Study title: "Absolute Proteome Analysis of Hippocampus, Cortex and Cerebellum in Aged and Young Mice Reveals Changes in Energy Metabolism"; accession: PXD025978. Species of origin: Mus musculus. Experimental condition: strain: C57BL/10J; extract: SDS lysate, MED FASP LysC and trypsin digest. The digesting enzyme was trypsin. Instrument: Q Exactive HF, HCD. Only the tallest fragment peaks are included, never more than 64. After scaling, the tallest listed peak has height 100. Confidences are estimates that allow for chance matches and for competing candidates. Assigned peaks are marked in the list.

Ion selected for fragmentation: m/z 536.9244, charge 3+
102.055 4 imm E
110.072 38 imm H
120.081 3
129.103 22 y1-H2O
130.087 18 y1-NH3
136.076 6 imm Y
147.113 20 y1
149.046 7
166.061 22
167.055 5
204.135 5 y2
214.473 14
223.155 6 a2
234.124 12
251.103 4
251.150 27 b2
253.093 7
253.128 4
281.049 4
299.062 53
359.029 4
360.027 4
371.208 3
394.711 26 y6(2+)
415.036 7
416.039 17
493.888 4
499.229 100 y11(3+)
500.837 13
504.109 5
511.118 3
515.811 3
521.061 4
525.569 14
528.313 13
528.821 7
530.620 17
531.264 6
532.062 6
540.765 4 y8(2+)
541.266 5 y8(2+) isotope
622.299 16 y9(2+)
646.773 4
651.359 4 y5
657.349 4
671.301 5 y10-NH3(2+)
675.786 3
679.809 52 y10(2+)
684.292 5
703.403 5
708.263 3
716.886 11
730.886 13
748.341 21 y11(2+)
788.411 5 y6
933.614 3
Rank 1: IHDYYEHRYQGK [99%]
PTMs: none | Formula: C73H101N21O21 | Theoretical neutral mass: 1607.7481 Da | Precursor error: +2.0 ppm | Intensity explained: 55% | Measured neutral mass: 1607.751 Da | Stretches of unproven order: Y5-E6, R8-Q10